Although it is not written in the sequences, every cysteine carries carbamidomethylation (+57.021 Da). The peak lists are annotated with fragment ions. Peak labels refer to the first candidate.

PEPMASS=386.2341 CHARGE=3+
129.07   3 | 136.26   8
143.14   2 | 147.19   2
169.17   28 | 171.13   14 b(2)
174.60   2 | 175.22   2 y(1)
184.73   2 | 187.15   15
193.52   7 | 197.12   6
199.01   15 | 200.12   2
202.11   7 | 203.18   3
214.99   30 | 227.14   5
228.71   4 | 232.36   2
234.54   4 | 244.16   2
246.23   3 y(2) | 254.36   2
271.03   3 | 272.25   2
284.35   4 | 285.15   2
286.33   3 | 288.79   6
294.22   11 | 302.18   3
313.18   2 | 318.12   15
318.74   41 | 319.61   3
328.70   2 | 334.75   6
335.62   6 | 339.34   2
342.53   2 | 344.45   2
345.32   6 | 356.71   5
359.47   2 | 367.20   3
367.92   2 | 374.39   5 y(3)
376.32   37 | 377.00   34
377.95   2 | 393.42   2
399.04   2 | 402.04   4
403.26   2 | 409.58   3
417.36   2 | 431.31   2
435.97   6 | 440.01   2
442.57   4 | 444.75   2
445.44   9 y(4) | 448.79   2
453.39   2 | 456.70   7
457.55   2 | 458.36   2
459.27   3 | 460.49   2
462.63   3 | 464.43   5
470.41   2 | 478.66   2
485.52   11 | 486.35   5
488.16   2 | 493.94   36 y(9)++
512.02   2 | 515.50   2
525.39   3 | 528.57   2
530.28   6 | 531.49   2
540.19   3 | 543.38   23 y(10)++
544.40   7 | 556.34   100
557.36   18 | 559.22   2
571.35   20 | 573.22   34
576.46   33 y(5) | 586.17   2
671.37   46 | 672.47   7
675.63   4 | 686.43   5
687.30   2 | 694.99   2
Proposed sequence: AVTIPVMAKAR
Estimated confidence: 0.99
Calculated mass: 1155.6798 Da
Error: +0.6 ppm
Matched intensity: 15%
Cleavages seen: 7 of 10
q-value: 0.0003
Order taken from the database: T3-V6

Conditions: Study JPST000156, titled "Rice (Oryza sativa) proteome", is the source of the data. The sample derives from Oryza sativa. Protease: trypsin. Recorded on LTQ Orbitrap. MS2 resolution: low (0.5 m/z tolerance).